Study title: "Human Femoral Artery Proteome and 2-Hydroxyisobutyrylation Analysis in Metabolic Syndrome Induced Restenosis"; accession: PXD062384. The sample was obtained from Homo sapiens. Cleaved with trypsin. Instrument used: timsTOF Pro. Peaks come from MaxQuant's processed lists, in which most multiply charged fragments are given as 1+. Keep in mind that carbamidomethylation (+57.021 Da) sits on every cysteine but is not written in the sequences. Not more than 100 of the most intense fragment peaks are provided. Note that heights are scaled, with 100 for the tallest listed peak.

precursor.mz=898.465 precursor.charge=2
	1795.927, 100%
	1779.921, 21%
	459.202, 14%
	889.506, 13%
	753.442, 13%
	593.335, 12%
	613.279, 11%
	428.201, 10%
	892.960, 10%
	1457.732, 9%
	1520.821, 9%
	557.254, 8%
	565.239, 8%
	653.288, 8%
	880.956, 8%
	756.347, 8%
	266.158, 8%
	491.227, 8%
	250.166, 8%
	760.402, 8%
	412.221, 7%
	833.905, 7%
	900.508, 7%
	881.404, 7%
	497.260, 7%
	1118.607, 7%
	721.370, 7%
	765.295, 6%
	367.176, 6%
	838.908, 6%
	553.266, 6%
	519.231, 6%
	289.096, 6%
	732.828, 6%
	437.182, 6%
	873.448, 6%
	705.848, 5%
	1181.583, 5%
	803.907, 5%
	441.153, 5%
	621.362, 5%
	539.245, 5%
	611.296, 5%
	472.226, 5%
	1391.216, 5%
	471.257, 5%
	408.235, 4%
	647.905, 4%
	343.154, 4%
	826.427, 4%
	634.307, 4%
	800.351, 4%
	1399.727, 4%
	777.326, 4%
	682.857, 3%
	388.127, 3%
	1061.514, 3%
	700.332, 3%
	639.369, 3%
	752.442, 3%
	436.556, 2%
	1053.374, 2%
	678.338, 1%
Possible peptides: {"IYCQITQHLLQNHK": "very likely"}
Elemental formula: C79H126N24O22S | Calculated mass: 1794.9199 Da | Backbone bonds with an ion: 7 of 13 | Protein: cGMP-inhibited 3',5'-cyclic phosphodiesterase 3A (PDE3A, Q14432) | Residues: 1071-1084 | Organism: Homo sapiens
Identified fragments:
1795.927: parent
889.506: y7
565.239: b4
760.402: y12++
1118.607: y9
437.182: b3
639.369: y5
752.442: y6
678.338: b5